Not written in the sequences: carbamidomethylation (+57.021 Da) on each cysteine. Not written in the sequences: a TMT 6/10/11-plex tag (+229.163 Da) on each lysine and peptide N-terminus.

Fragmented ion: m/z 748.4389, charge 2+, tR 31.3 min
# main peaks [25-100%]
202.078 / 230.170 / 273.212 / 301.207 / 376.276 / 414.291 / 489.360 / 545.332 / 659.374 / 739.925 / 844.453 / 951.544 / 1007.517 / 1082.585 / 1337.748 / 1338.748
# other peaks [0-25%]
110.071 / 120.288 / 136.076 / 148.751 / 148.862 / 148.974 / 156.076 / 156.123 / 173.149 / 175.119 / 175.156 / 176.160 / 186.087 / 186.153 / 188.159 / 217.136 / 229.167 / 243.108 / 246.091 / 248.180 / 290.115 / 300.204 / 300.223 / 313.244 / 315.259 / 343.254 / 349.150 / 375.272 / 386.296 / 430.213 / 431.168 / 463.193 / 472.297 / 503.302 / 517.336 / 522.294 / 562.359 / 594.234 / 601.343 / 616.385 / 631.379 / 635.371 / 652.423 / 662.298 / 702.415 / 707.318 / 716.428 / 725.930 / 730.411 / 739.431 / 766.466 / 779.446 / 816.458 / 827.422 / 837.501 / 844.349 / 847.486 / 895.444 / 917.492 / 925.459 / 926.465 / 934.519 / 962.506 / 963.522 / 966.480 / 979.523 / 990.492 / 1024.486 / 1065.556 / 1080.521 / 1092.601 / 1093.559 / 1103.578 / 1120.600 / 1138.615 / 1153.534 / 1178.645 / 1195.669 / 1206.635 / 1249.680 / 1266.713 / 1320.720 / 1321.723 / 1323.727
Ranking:
* AIMNANYLK (0.99)
Elemental formula: C62[13C]8H116N14[15N]2O17S | Precursor error: -0.1 ppm | Matched intensity: 73% | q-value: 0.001 | Protein match: glycine dehydrogenase (aminomethyl-transferring) (gcvP, A0AAD0YVB1) | Residues: 778-786 | Neutral mass: 1494.863 Da | Stretches of unproven order: none
Peak annotations: 136.08 = immonium Y; 186.09 = internal NA; 230.17 = intact tag; 246.09 = internal MN; 273.21 = a1; 301.21 = b1; 349.15 = internal ANY; 376.28 = y1; 386.30 = a2; 414.29 = b2; 430.21 = internal IMNA; 431.17 = internal MNAN; 463.19 = internal NANY; 489.36 = y2; 517.34 = a3; 545.33 = b3; 631.38 = a4; 652.42 = y3; 659.37 = b4; 702.42 = a5; 730.41 = b5; 739.43 = precursor-18^2; 739.93 = precursor-17^2; 766.47 = y4; 816.46 = a6; 827.42 = b6-17; 837.50 = y5; 844.45 = b6; 934.52 = y6-17; 951.54 = y6; 979.52 = a7; 990.49 = b7-17; 1007.52 = b7; 1065.56 = y7-17; 1082.59 = y7; 1092.60 = a8; 1103.58 = b8-17; 1120.60 = b8; 1178.65 = y8-17; 1195.67 = y8

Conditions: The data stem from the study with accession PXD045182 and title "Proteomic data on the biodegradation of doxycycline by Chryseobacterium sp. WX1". The sample was sourced from Chryseobacterium sp. P567. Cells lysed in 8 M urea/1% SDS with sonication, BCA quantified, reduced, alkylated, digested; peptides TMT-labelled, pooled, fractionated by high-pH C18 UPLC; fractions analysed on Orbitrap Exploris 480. Recorded for this sample: strain: WX1; material: cells; time: 24 h; medium: doxycycline degradation medium. Enzymatic digestion was performed using trypsin. Mass spectrometer Orbitrap Exploris 480, fragmentation HCD.